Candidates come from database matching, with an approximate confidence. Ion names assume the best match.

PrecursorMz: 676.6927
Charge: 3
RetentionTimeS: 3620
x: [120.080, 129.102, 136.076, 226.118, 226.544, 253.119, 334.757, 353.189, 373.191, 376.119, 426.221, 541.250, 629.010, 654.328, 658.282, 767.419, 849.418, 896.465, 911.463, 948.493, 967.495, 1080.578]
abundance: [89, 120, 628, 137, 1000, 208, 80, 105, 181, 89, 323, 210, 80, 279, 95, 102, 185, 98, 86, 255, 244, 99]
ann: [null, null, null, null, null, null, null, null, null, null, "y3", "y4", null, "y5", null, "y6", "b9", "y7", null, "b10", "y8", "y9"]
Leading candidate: SGPQTGHIAVIAEIIDHNR - 90%
Modified residues: none | Elemental formula: C87H142N28O28 | Calculated mass: 2027.0548 Da | Error: +0.7 ppm | Matched intensity: 38% | Cleavages seen: 8 of 18 | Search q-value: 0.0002 | Protein match: Uncharacterized protein (FOMPIDRAFT_1139037, S8G6N1) | Location: 22-40 | Neutral mass: 2027.056 Da

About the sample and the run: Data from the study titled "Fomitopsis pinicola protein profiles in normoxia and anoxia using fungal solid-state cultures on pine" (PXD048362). Sample: Fomitopsis pinicola. The enzyme used for digestion was trypsin. Which instrument? Orbitrap Exploris 480.